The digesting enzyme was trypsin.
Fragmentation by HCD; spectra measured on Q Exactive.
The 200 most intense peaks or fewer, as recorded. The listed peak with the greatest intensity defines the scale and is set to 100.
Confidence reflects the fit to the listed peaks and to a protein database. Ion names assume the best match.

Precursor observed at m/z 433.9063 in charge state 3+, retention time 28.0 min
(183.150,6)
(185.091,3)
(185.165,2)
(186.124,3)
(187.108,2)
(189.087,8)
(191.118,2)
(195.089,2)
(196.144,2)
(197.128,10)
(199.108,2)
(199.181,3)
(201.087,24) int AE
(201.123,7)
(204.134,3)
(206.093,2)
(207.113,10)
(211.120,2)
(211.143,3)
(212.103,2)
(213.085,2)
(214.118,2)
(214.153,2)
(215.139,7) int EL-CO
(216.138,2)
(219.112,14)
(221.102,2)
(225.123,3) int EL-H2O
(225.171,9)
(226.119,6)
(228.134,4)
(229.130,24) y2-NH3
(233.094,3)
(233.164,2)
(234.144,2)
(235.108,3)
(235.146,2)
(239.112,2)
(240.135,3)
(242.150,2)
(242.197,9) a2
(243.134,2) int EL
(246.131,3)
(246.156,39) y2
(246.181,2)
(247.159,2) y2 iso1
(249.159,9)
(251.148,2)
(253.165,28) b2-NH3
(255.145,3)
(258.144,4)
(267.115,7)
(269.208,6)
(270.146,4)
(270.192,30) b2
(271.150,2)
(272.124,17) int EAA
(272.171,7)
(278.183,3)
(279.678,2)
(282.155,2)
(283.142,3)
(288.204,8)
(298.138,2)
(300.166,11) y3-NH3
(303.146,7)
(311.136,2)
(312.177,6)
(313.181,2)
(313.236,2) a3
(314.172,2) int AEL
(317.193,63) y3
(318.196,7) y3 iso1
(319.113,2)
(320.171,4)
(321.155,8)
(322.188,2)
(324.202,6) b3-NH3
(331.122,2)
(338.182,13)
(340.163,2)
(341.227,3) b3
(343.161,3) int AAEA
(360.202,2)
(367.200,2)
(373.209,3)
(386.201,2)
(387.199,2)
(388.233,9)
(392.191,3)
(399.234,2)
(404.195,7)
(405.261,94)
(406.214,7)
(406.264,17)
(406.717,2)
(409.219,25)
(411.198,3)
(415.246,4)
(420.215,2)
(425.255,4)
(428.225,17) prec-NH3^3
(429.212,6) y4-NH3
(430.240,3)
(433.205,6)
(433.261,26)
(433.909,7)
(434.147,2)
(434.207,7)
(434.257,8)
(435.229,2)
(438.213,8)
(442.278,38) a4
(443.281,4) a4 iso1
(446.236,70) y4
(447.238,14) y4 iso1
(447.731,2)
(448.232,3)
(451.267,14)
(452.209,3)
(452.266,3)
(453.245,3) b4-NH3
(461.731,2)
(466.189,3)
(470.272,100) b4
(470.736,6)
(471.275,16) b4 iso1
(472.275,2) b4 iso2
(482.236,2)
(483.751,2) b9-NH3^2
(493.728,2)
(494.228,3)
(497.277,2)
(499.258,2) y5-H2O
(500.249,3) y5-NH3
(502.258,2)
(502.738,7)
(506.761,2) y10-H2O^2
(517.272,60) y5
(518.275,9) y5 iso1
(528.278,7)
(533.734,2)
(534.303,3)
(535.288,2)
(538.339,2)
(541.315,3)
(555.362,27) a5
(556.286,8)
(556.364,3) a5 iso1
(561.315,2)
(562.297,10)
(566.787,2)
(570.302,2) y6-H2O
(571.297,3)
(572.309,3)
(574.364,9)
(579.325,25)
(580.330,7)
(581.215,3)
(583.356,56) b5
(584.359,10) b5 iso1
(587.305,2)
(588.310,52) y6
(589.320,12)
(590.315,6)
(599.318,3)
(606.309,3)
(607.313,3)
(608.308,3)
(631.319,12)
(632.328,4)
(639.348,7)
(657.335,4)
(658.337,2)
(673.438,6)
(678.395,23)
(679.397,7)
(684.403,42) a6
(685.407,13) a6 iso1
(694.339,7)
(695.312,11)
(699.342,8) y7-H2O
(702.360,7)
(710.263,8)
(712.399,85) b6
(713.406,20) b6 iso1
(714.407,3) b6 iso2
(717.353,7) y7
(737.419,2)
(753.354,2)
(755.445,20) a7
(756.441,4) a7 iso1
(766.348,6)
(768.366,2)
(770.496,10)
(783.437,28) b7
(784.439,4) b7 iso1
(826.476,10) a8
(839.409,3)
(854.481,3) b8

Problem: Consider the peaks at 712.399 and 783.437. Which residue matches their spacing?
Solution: Between the peaks lies a gap of 71.038, matching alanine (A), for which the residue mass is 71.037.

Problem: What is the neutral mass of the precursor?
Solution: Applying (m/z − 1.00728) × 3 yields 1298.697 Da.

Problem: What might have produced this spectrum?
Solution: {"IRAELEAAEAAR": "99%"}

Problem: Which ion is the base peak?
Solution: At m/z 470.272 the ion is b4, which denotes the first 4 residues (IRAE), charge 1+.

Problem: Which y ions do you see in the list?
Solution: y2, y3, y4, y5, y6 and y7.

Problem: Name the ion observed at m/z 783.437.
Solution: The peak at m/z 783.437 is b7: the first 7 residues (IRAELEA), charge 1+.